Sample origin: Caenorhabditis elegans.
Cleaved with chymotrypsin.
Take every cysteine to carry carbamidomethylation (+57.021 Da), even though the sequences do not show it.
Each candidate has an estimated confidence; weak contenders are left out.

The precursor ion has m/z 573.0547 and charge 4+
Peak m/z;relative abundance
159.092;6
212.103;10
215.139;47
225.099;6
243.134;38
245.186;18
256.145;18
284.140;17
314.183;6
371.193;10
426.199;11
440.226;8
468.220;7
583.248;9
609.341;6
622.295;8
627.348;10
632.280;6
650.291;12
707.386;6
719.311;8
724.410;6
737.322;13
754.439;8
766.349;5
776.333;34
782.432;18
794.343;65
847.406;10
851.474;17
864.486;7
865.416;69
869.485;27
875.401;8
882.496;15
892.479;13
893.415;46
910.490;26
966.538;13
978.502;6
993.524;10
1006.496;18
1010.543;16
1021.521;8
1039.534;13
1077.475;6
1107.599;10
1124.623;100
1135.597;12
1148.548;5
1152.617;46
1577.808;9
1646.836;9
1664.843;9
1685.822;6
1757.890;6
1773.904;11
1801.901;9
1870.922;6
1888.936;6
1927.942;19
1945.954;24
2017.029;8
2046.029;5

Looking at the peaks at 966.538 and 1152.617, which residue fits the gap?
Delta = 186.079; match: tryptophan (W) (residue mass 186.079).

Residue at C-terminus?
Leucine or isoleucine, i.e. L/I.

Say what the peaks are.
  245.186 y2
  243.134 b2
  371.193 b3
  627.348 b6
  869.485 b8
  966.538 b9
  1152.617 b10
  1577.808 b14
  1664.843 b15
  1801.901 b16
  1888.936 b17
  1945.954 b18
  609.341 b6-H2O
  851.474 b8-H2O
  1135.597 b10-NH3
  1646.836 b15-H2O
  1870.922 b17-H2O
  1927.942 b18-H2O
  215.139 a2
  1124.623 a10
  1773.904 a16
  314.183 QGK internal
  426.199 PNVD internal
  650.291 PNVDSH internal
  159.092 Imm-W

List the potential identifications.
* LEQGKAKNPWPNVDSHSGVLL: 0.99

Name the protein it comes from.
Probable citrate synthase, mitochondrial (cts-1, P34575), residues 391 to 411.

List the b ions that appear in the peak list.
b2, b3, b6, b8, b9, b10, b14, b15, b16, b17 and b18.

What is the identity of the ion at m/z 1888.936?
What appears at m/z 1888.936 is b17, namely the first 17 residues (LEQGKAKNPWPNVDSHS), charge 1+.